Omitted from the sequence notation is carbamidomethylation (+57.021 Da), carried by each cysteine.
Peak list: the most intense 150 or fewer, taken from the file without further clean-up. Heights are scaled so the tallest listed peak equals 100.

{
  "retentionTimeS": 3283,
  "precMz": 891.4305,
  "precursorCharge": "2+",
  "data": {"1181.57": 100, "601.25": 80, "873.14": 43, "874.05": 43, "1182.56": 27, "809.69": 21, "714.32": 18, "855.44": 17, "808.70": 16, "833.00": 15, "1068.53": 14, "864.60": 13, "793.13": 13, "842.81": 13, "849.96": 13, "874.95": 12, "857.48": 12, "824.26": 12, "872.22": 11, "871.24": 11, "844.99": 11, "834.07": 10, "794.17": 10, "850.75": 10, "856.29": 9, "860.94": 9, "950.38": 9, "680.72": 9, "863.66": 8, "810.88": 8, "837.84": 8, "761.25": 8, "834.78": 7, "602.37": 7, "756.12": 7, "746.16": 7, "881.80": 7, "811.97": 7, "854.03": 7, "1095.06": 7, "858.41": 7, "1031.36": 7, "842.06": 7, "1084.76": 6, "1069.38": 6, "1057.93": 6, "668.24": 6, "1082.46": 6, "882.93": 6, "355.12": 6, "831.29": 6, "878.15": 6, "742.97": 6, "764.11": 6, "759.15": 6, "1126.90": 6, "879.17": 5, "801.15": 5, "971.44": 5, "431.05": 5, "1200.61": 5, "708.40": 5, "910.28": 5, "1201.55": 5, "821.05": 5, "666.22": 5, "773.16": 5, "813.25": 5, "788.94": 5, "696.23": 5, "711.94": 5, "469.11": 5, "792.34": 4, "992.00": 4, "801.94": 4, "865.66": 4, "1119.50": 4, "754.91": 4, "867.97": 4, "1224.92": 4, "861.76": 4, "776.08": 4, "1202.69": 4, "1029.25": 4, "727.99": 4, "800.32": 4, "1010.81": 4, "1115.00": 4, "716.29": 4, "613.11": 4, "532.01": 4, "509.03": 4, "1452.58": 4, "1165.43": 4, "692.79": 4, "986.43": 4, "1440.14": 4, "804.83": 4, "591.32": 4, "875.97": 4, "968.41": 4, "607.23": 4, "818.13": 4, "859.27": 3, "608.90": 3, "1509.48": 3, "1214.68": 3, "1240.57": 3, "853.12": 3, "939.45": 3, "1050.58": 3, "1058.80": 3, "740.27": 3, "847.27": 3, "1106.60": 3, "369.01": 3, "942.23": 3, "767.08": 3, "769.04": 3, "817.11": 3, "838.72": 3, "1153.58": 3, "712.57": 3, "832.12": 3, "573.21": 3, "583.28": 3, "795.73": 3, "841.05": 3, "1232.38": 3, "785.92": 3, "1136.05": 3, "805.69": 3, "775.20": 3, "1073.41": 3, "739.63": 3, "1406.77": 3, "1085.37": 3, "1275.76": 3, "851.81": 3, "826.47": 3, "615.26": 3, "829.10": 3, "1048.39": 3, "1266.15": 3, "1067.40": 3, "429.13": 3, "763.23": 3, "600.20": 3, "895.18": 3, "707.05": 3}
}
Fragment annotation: {"601.25": "y6", "714.32": "y7", "668.24": "b6", "1068.53": "b10", "1181.57": "b11", "1406.77": "b14", "833.00": "b16++", "708.40": "b7-NH3", "602.37": "y6 isotope", "1069.38": "b10 isotope", "1182.56": "b11 isotope"}
Matches:
#1 LDRPADGDEVIPGAEEV (prob. 75%)
#2 other (prob. 25%)
Measured neutral mass: 1780.846 Da

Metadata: The proteins were cleaved with trypsin. Fragmentation by CID. Fragment m/z values are accurate only to about 0.5.